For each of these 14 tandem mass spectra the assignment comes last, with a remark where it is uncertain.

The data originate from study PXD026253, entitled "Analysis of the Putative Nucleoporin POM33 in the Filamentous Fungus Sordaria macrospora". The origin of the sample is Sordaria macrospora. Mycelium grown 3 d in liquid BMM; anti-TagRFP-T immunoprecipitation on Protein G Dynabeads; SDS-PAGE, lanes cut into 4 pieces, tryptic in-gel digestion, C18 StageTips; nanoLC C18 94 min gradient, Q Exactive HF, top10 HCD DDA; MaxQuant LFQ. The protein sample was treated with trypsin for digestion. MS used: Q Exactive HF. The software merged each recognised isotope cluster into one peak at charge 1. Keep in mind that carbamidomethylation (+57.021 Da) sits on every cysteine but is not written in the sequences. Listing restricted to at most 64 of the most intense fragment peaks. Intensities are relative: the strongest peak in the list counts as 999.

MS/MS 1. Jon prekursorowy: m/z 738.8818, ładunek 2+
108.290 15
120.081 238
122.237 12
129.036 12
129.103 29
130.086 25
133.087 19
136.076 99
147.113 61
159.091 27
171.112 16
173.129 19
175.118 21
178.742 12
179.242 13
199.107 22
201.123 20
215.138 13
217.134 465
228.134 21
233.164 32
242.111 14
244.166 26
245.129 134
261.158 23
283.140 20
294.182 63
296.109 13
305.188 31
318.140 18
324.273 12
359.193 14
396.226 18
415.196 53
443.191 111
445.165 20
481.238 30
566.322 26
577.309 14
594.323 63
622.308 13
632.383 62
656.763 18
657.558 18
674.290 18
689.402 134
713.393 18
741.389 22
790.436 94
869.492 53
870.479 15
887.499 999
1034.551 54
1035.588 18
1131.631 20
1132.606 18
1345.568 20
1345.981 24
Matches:
1. (pyro)-QSFPFPTGPQIFK [99%]
PTMs: cyclisation to pyroglutamate on the N-terminus | Theoretical neutral mass: 1475.7449 Da | Precursor error: +2.8 ppm | Source protein: enoyl-[acyl-carrier-protein] reductase (SMACR_01336, A0A8S8ZWC3)
Explained peaks: F immonium at 120.08, y1-H2O at 129.10, y1-NH3 at 130.09, y1 at 147.11, internal-PT-CO at 171.11, internal-PT at 199.11, internal-FP-CO at 217.13, internal-IF-CO at 233.16, internal-FP at 245.13, internal-IF at 261.16, internal-GPQ at 283.14, y2 at 294.18, a3 at 318.14, internal-GPQI at 396.23, a4 at 415.20, b4 at 443.19, internal-PTGPQ at 481.24, y10²⁺ at 566.32, internal-PTGPQI at 594.32, y5 at 632.38, y6 at 689.40, y7 at 790.44, y8-H2O at 869.49, y8-NH3 at 870.48, y8 at 887.50, y9 at 1034.55, y10 at 1131.63

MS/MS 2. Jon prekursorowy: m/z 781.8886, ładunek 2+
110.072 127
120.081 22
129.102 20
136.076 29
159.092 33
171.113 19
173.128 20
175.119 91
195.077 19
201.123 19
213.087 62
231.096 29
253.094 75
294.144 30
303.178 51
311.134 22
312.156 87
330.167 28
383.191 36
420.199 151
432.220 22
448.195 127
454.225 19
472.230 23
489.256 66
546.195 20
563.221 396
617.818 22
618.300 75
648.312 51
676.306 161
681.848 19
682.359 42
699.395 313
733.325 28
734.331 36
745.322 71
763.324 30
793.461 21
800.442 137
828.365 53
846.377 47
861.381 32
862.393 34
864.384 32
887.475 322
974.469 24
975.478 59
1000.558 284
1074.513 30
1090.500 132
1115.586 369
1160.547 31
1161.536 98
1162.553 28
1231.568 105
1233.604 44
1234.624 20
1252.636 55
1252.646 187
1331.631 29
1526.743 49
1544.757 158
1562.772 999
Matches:
1. (pyro)-QAQHDLSTPLWQR [99%]
PTMs: cyclisation to pyroglutamate on the N-terminus | Theoretical neutral mass: 1561.7637 Da | Precursor error: -0.7 ppm | Source protein: SAC domain-containing protein (SMACR_01583, A0A8S9A2D9)
Explained peaks: H immonium at 110.07, W immonium at 159.09, internal-LS-CO at 173.13, y1 at 175.12, internal-LS at 201.12, internal-HD at 253.09, y2 at 303.18, b3 at 311.13, a4 at 420.20, b4 at 448.20, y3-NH3 at 472.23, y3 at 489.26, b5-NH3 at 546.20, b5 at 563.22, y10-H2O²⁺ at 617.82, a6 at 648.31, b6 at 676.31, y11-H2O²⁺ at 681.85, y5 at 699.40, b7-H2O at 745.32, y6 at 800.44, b8-H2O at 846.38, b8 at 864.38, y7 at 887.48, y8 at 1000.56, b10 at 1074.51, y9 at 1115.59, y10-H2O at 1234.62, y10 at 1252.65, p at 1562.77

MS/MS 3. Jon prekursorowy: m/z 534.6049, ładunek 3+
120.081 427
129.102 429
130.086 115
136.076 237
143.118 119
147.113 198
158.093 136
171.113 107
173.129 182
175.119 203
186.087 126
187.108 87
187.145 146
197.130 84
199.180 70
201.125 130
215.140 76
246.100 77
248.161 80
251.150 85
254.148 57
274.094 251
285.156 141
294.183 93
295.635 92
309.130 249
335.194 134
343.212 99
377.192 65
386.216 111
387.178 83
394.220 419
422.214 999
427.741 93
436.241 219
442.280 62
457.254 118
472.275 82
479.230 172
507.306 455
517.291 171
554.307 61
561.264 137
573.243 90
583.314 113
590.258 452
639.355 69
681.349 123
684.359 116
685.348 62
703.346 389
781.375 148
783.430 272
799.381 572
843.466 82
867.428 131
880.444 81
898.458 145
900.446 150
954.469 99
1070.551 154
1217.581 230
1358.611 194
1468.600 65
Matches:
1. KGEM(ox)QLVDTFTSTK with an M+1 precursor [90%]
PTMs: oxidation on M4 | Theoretical neutral mass: 1599.7814 Da
Explained peaks: F immonium at 120.08, y1-H2O at 129.10, y1-NH3 at 130.09, y1 at 147.11, y2 at 248.16, b5²⁺ at 295.64, y3 at 335.19, y4 at 436.24, y5 at 583.31, b5 at 590.26, y6 at 684.36, b6 at 703.35, y7-H2O at 781.38, y7 at 799.38, y8-H2O at 880.44, y8 at 898.46

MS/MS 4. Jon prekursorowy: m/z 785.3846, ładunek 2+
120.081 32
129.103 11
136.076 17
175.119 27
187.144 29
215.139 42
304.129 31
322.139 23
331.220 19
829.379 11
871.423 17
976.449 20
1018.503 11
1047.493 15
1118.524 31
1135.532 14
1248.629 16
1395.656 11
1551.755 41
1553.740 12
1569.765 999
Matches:
1. SSFLAAFQEEERR [90%]
PTMs: none | Theoretical neutral mass: 1568.7583 Da | Precursor error: -2.3 ppm | Source protein: Transport protein USO1 (SMACR_09359, A0A8S8ZFR5)
Explained peaks: F immonium at 120.08, y1 at 175.12, b3-H2O at 304.13, b3 at 322.14, y2 at 331.22, y6-NH3 at 829.38, y7-NH3 at 976.45, y8-NH3 at 1047.49, y9-NH3 at 1118.52, y9 at 1135.53, y10 at 1248.63, b12 at 1395.66, p at 1569.77

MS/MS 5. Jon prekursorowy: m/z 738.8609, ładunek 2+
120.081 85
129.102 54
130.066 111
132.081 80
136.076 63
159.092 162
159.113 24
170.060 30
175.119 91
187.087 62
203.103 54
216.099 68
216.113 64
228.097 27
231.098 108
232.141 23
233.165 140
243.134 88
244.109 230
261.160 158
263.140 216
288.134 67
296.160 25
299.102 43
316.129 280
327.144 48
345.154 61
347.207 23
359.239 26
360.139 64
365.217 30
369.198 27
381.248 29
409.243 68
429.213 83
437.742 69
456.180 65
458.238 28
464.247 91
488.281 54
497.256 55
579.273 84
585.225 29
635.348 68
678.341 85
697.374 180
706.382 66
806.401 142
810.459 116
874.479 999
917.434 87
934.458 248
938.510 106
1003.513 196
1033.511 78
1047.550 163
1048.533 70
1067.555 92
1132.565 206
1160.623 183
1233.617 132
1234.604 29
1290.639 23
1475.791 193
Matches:
1. GWTEEPAAFEALR [99%]
PTMs: none | Theoretical neutral mass: 1475.7045 Da | Precursor error: +1.9 ppm | Source protein: Mitochondrial protein import protein MAS5 (SMACR_00364, A0A8S8ZR98)
Explained peaks: F immonium at 120.08, W immonium at 159.09, y1 at 175.12, a2 at 216.11, b2 at 244.11, b3-H2O at 327.14, b3 at 345.15, y3 at 359.24, internal-TEE at 360.14, y8²⁺ at 437.74, b4-H2O at 456.18, y4 at 488.28, b5-H2O at 585.23, y5 at 635.35, y6 at 706.38, y8 at 874.48, y9 at 1003.51, y10 at 1132.57, y11 at 1233.62

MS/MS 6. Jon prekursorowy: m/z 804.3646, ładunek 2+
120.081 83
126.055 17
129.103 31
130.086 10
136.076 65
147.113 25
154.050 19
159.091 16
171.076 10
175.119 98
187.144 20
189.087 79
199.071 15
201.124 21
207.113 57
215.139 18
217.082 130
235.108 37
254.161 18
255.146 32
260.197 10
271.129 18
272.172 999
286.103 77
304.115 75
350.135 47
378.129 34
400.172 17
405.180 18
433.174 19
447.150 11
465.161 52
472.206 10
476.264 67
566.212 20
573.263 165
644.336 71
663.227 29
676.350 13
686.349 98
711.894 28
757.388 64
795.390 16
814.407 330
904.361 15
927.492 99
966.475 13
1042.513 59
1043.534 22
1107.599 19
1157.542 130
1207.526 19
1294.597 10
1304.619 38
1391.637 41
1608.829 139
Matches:
1. SESFDDLGAIGEDPR [99%]
PTMs: none | Theoretical neutral mass: 1606.7111 Da | Precursor error: +2.2 ppm | Source protein: Peptidase M20 dimerisation domain-containing protein (SMACR_08404, A0A8S8ZI54)
Explained peaks: F immonium at 120.08, y1 at 175.12, a2 at 189.09, b2-H2O at 199.07, internal-SF-CO at 207.11, b2 at 217.08, internal-SF at 235.11, y2-H2O at 254.16, y2-NH3 at 255.15, y2 at 272.17, b3-H2O at 286.10, b3 at 304.12, internal-SFD at 350.14, internal-FDD at 378.13, b4-H2O at 433.17, internal-SFDD at 465.16, b5 at 566.21, y5 at 573.26, b6-H2O at 663.23, y6 at 686.35, y7 at 757.39, y8 at 814.41, y9 at 927.49, y10 at 1042.51, y11 at 1157.54, y12 at 1304.62, y13 at 1391.64

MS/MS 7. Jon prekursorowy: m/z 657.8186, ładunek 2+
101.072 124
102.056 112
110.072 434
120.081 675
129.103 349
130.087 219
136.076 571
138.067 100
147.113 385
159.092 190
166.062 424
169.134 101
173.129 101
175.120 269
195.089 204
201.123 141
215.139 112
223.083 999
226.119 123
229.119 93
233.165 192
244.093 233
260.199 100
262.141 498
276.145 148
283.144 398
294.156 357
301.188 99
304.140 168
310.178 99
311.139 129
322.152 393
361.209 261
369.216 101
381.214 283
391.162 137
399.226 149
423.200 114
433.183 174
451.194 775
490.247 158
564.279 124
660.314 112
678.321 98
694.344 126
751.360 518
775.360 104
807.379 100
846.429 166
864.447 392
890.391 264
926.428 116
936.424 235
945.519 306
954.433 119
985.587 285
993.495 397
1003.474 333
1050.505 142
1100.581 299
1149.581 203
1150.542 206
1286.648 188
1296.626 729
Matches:
1. AGIPELDPAEM(ox)R [40%]
Explained peaks: a2 at 101.07, E immonium at 102.06, y1 at 175.12, y2 at 322.15, y3-H2O at 433.18, y3 at 451.19, b9-H2O at 846.43, b9 at 864.45, b10 at 993.50

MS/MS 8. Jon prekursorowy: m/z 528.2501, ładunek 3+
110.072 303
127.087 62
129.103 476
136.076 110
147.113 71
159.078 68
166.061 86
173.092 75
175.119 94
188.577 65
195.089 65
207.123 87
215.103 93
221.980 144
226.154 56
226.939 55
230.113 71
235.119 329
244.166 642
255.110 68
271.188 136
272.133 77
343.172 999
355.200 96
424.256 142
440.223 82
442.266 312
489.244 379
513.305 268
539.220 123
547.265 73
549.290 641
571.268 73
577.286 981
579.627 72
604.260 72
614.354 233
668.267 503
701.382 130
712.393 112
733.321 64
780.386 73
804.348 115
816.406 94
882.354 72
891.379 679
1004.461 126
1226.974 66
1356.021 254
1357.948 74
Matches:
1. ASGHDAEVDSTAPTPK [99%]
PTMs: none | Theoretical neutral mass: 1581.7271 Da | Precursor error: +0.9 ppm | Source protein: Guanine nucleotide-exchange factor SEC12 (SMACR_06448, A0A8S8ZIM4)
Explained peaks: H immonium at 110.07, y1-H2O at 129.10, y1 at 147.11, b2 at 159.08, y2-H2O at 226.15, y2 at 244.17, y4-H2O at 424.26, y4 at 442.27, y5 at 513.31, b6 at 539.22, y6 at 614.35, b7 at 668.27, y7 at 701.38, y8 at 816.41, b9 at 882.35

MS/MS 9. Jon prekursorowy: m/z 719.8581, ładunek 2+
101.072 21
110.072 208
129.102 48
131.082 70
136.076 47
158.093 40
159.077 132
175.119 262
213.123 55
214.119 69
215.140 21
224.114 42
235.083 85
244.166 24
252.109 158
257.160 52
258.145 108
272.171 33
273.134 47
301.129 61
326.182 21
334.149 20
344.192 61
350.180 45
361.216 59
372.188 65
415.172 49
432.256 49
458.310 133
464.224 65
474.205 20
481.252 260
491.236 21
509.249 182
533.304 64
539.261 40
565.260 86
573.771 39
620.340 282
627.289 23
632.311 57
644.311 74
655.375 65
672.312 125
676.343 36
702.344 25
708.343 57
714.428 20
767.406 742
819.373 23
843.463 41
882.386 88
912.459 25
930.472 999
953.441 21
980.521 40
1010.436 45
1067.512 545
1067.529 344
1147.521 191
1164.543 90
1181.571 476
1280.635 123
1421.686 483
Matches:
1. SAVNHYFSTASVR [99%]
PTMs: none | Theoretical neutral mass: 1437.7001 Da | Precursor error: +1.1 ppm | Source protein: Cytochrome P450 (SMACR_05258, A0A8S8ZUG8)
Explained peaks: H immonium at 110.07, a2 at 131.08, Y immonium at 136.08, y1-NH3 at 158.09, b2 at 159.08, y1 at 175.12, internal-VN at 214.12, internal-NH-CO at 224.11, internal-NH at 252.11, y2-NH3 at 257.16, b3 at 258.15, internal-HY-CO at 273.13, internal-HY at 301.13, y3-NH3 at 344.19, y3 at 361.22, b4 at 372.19, internal-NHY at 415.17, y4 at 432.26, a5 at 481.25, b5-H2O at 491.24, b5 at 509.25, y5 at 533.30, y6 at 620.34, y11-NH3²⁺ at 632.31, b6 at 672.31, y12²⁺ at 676.34, y7 at 767.41, b7 at 819.37, y8-H2O at 912.46, y8 at 930.47, y9 at 1067.53, b11-H2O at 1147.52, y10-NH3 at 1164.54, y10 at 1181.57, y11 at 1280.64

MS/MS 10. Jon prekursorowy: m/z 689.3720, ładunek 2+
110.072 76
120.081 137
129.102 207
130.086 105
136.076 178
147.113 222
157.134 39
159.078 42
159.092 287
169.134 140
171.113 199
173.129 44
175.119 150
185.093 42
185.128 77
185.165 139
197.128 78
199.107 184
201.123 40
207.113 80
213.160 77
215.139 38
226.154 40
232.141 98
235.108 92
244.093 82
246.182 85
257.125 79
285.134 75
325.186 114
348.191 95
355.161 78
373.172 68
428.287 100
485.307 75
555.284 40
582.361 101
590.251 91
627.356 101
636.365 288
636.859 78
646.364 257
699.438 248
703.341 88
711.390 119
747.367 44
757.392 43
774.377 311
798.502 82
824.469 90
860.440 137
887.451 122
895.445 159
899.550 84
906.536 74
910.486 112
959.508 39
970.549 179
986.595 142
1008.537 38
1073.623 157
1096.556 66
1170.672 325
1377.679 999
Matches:
1. SFLAVLKDEEAR [90%]
PTMs: none | Theoretical neutral mass: 1376.7300 Da | Precursor error: -0.4 ppm | Source protein: Transport protein USO1 (SMACR_09359, A0A8S8ZFR5)
Explained peaks: F immonium at 120.08, y1 at 175.12, a2 at 207.11, b2 at 235.11, b3 at 348.19, y11-H2O²⁺ at 636.86, y6 at 747.37, y7 at 860.44, y8 at 959.51

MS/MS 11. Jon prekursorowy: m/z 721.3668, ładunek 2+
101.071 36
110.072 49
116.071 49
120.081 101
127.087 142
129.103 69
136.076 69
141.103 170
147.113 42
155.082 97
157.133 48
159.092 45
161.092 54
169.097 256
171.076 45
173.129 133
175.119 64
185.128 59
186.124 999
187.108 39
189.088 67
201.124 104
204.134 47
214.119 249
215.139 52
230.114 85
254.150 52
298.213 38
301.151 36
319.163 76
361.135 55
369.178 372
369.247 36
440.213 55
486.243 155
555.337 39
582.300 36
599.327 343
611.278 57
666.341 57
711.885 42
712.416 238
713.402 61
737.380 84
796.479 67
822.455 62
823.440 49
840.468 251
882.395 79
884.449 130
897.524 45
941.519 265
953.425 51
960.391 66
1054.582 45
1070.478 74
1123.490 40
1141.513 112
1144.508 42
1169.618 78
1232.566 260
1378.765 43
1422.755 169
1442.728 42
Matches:
1. ALIAIGDYEGYEK [90%]
PTMs: none | Theoretical neutral mass: 1440.7137 Da | Precursor error: +3.7 ppm | Source protein: Uncharacterized protein (SMACR_06941, A0A8S8ZFZ3)
Explained peaks: y1-H2O at 129.10, Y immonium at 136.08, y1 at 147.11, a2 at 157.13, b2 at 185.13, b3 at 298.21, b4 at 369.25, y8 at 960.39, y10 at 1144.51

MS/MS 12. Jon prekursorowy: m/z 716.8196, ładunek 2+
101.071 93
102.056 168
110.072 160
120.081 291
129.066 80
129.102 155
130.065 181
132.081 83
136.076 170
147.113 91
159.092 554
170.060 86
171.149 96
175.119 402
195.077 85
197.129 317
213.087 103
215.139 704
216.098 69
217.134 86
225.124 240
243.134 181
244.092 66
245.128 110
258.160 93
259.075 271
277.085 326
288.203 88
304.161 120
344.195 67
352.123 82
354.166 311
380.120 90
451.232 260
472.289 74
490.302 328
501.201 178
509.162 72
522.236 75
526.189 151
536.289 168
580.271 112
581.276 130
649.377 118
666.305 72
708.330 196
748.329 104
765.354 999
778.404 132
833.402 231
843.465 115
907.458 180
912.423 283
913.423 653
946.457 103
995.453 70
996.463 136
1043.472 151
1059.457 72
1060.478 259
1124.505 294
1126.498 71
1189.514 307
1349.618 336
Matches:
1. (pyro)-QGNNEEEITM(ox)LR [90%]
PTMs: cyclisation to pyroglutamate on the N-terminus and oxidation on M10 | Theoretical neutral mass: 1431.6300 Da | Precursor error: -3.7 ppm | Source protein: Eukaryotic translation initiation factor 3 subunit L (SMACR_00095, A0A8S8ZTP2)
Explained peaks: Q immonium at 101.07, E immonium at 102.06, y1 at 175.12, y2 at 288.20, b4-NH3 at 380.12, y4-CH4SO at 472.29, b5-NH3 at 509.16, b5 at 526.19, y4 at 536.29, y5 at 649.38, y6 at 778.40, y7 at 907.46

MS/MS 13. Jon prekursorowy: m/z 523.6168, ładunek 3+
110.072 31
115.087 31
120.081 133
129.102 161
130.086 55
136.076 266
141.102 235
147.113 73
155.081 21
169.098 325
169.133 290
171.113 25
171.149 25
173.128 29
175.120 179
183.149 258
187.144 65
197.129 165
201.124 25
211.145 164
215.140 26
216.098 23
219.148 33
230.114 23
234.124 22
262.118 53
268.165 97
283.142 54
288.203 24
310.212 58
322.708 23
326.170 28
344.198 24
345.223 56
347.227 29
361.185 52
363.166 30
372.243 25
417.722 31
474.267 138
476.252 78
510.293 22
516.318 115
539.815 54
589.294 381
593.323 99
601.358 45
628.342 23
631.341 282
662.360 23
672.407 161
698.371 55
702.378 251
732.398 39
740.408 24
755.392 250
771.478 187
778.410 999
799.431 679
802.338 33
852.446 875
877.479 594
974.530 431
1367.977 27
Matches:
1. LTNFVAAPGSTYSIK [99%]
PTMs: none | Theoretical neutral mass: 1567.8246 Da | Precursor error: +2.5 ppm | Source protein: Yeast cell wall synthesis Kre9/Knh1-like N-terminal domain-containing protein (SMACR_01108, A0A8S8ZQT2)
Explained peaks: F immonium at 120.08, y1-H2O at 129.10, y1-NH3 at 130.09, Y immonium at 136.08, y1 at 147.11, a2 at 187.14, b2-H2O at 197.13, b2 at 215.14, y3 at 347.23, internal-NFV at 361.19, internal-TNF at 363.17, y8-H2O²⁺ at 417.72, b4 at 476.25, y4 at 510.29, y5-H2O at 593.32, b6-H2O at 628.34, y6 at 698.37, y7 at 755.39, y8 at 852.45

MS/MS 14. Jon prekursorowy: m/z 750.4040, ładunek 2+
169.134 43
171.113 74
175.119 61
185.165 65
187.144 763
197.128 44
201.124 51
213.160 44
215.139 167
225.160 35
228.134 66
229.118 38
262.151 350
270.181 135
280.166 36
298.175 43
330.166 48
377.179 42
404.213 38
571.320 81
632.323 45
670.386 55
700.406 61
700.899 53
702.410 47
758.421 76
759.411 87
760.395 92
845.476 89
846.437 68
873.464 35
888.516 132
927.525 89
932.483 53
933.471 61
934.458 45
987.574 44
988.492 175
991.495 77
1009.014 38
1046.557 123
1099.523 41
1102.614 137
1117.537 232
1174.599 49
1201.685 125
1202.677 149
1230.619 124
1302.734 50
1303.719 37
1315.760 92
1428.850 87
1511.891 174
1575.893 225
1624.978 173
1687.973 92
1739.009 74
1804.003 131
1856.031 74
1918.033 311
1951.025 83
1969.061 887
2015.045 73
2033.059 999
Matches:
1. GIVIEDLQDLAADK [90%]
PTMs: none | Theoretical neutral mass: 1498.7879 Da | Precursor error: +3.7 ppm | Source protein: PhoD-like phosphatase domain-containing protein (SMACR_02939, A0A8S8ZXB4)
Explained peaks: b2 at 171.11, b3 at 270.18, y4 at 404.21, y6 at 632.32, y8 at 873.46, y9 at 988.49, y10-H2O at 1099.52, y10 at 1117.54, y11 at 1230.62